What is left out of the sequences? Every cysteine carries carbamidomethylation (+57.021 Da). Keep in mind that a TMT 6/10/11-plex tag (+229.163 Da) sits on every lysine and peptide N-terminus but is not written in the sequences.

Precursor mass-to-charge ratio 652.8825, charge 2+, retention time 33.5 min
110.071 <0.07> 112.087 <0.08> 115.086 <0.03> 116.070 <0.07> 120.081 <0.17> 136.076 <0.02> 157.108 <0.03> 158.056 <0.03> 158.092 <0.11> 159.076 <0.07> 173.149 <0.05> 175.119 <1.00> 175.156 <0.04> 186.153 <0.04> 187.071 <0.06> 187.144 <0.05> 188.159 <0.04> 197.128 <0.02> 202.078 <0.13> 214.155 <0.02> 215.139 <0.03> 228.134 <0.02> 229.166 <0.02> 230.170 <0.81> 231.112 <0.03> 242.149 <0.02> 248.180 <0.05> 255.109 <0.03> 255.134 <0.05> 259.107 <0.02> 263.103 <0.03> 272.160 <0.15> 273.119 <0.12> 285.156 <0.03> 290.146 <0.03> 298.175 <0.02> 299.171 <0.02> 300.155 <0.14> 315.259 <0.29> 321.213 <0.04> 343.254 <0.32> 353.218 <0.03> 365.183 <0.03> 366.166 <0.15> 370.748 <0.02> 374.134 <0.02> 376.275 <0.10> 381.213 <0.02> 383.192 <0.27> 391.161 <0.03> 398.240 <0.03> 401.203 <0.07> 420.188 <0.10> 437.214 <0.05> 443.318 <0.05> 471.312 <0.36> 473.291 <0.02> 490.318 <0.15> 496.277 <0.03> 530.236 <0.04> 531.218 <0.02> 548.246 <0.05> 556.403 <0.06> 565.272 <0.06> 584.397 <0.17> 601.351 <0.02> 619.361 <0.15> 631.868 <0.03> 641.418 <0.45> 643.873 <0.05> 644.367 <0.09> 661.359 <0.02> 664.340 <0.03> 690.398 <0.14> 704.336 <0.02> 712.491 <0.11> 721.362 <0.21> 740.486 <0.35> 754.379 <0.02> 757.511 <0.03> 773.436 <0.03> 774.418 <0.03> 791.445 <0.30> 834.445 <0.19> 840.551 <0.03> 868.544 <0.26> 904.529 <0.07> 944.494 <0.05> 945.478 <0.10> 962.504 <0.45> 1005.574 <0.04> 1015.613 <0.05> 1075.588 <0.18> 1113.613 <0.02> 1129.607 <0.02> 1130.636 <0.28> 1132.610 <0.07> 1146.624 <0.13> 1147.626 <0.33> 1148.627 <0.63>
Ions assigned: 175.119 y1 +R, 290.146 y2 +D, 437.214 y3 +F, 565.272 y4 +Q, 664.340 y5 +V, 721.362 y6 +G, 834.445 y7 +L, 962.504 y8 +Q, 343.254 b1 +I, 471.312 b2 +Q, 584.397 b3 +L, 641.418 b4 +G, 740.486 b5 +V, 868.544 b6 +Q, 1015.613 b7 +F, 1130.636 b8 +D, 157.108 y1-H2O, 158.092 y1-NH3, 273.119 y2-NH3, 420.188 y3-NH3, 548.246 y4-NH3, 704.336 y6-NH3, 944.494 y8-H2O, 945.478 y8-NH3, 1113.613 b8-NH3, 315.259 a1, 443.318 a2, 556.403 a3, 712.491 a5, 840.551 a6, 643.873 prec-H2O 2+, 644.367 prec-NH3 2+, 214.155 int. QL-CO, 228.134 int. VQ, 242.149 int. QL, 263.103 int. FD, 285.156 int. GVQ, 299.171 int. QLG, 391.161 int. QFD, 398.240 int. QLGV, 112.087 immonium R-NH3, 120.081 immonium F, 230.170 tag ion
Interpretation: IQLGVQFDR
Reliability: secure
Lower-ranked matches: none close
Modifications: only the fixed ones
Elemental formula: C56[13C]4H98N15[15N]O16
Calculated mass: 1303.7451 Da
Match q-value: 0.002
Order not fixed by the main ion series: none

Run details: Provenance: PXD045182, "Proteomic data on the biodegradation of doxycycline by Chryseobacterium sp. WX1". Sample from Chryseobacterium sp. P567. Experimental condition: strain: WX1; material: cells; time: 24 h; medium: doxycycline degradation medium. Digestion enzyme: trypsin. Fragmentation: HCD; instrument: Orbitrap Exploris 480.